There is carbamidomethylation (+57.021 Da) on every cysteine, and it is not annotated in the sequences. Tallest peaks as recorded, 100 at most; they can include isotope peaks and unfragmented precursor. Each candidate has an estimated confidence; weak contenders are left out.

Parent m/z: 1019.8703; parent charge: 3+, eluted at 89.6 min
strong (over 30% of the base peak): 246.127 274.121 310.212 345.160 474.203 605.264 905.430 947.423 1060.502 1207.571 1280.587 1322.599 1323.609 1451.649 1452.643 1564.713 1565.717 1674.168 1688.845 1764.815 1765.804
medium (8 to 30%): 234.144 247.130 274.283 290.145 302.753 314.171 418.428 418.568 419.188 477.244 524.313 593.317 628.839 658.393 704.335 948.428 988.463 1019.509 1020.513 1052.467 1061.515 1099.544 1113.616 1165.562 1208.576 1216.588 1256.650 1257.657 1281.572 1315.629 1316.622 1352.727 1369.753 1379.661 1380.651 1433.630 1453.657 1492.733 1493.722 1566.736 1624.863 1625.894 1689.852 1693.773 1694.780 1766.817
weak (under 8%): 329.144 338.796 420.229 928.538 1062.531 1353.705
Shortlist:
1. LAFLNVQAAQEALPVIVDIM(ox)GEELGWSK	fairly confident, 90%
Modified residues: oxidation on M20
Elemental formula: C139H221N33O42S
Precursor mass error: -0.1 ppm
Bond coverage: 13 of 27
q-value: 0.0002
Protein's organism: Drosophila melanogaster
Precursor neutral mass: 3056.589 Da
Residues the ladder does not order: L1-V6, Q7-A9, Q10-A12, P14-V15, G21-L24, S27-K28
Assigned peaks:
234.144 → y(2)
310.212 → int LPV
314.171 → int EAL
329.144 → int AQE
420.229 → y(3)
477.244 → y(4)
658.393 → b(6)
905.430 → y(8)
928.538 → b(9)
1052.467 → y(9)
1165.562 → y(10)
1216.588 → y(11)-CH4SO
1256.650 → b(12)
1257.657 → b(12) M+1
1280.587 → y(11)
1352.727 → b(13)-NH3
1369.753 → b(13)
1379.661 → y(12)
1492.733 → y(13)
1624.863 → y(15)-CH4SO
1688.845 → y(15)
1689.852 → y(15) M+1

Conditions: Sample organism: Drosophila melanogaster. The sample: material: flight muscle. Proteins were cut into peptides with trypsin. Instrument = Q Exactive HF; fragmentation = HCD.